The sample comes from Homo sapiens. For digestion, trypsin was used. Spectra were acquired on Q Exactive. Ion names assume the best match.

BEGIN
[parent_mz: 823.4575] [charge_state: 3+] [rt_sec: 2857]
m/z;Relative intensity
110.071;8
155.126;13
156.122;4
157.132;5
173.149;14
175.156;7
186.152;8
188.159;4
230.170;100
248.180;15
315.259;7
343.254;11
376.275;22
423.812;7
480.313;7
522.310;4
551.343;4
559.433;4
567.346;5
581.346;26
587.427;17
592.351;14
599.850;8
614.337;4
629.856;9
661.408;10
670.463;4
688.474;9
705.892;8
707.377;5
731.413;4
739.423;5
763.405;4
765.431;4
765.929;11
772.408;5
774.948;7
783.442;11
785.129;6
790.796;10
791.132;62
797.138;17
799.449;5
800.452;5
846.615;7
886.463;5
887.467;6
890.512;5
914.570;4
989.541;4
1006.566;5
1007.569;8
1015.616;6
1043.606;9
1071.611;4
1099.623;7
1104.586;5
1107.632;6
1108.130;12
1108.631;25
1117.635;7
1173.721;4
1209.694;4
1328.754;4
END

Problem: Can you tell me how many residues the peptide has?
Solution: 13 residues long.

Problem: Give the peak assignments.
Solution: {"376.275": "y1", "592.351": "y3", "707.377": "y4", "581.346": "y6++", "587.427": "b1", "688.474": "b2", "914.570": "b4", "1043.606": "b5", "522.310": "b5++", "670.463": "b2-H2O", "1209.694": "b7-H3PO4", "559.433": "a1", "1015.616": "a5", "790.796": "prec-H3PO4+++", "230.170": "cleaved tag"}

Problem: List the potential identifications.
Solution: [TMT6plex]-K[TMT6plex]TPEEPS[Phospho]PK[TMT6plex]DSEK[TMT6plex] - 0.99

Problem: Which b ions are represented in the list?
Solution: b1, b2, b4 and b5.

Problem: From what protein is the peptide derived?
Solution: GDP-fucose transporter 1 (SLC35C1, Q96A29), residues 347 to 359.

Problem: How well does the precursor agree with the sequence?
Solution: The calculated m/z is 823.4534, so the error is +5.0 ppm.

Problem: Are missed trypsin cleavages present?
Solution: n = 2; after K1 and K9.